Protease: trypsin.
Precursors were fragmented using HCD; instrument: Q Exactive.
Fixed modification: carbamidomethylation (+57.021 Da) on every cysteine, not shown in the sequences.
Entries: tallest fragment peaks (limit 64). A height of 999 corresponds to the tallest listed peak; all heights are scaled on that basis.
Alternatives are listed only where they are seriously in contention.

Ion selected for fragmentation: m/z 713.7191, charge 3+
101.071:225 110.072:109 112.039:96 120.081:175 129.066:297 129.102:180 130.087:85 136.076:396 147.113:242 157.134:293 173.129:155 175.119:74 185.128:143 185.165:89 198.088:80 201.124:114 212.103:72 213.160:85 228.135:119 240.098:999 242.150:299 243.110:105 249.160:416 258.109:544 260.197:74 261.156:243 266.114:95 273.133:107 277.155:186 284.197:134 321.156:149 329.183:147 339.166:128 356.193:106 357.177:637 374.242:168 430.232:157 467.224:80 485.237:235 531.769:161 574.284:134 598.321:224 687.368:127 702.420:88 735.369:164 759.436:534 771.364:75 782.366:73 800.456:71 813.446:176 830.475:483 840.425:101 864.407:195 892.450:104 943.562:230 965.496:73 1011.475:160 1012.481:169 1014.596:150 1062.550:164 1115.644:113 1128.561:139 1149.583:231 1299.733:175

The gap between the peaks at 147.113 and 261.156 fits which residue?
Spacing 114.043 -> asparagine (N), residue mass 114.043.

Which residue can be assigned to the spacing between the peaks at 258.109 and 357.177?
Gap of 99.068 observed, consistent with residue mass 99.068 for valine (V).

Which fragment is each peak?
* 147.113 = y1
* 261.156 = y2
* 374.242 = y3
* 702.420 = y6
* 759.436 = y7
* 830.475 = y8
* 943.562 = y9
* 1014.596 = y10
* 1115.644 = y11
* 1299.733 = y13
* 258.109 = b2
* 357.177 = b3
* 485.237 = b4
* 598.321 = b5
* 840.425 = b7
* 129.102 = y1-H2O
* 130.087 = y1-NH3
* 813.446 = y8-NH3
* 240.098 = b2-H2O
* 339.166 = b3-H2O
* 467.224 = b4-H2O
* 329.183 = a3
* 129.066 = internal AG
* 157.134 = internal AL-CO
* 185.128 = internal AL
* 212.103 = internal NP
* 228.135 = internal QV
* 242.150 = internal QI
* 243.110 = internal QN
* 356.193 = internal QVQ
* 101.071 = Imm-Q

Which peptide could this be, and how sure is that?
(ac)-SQVQIQNPSTALAGSQILNK, probability 99%

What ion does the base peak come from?
m/z 240.098 corresponds to b2-H2O, i.e. the first 2 residues (SQ), charge 1+ after loss of water.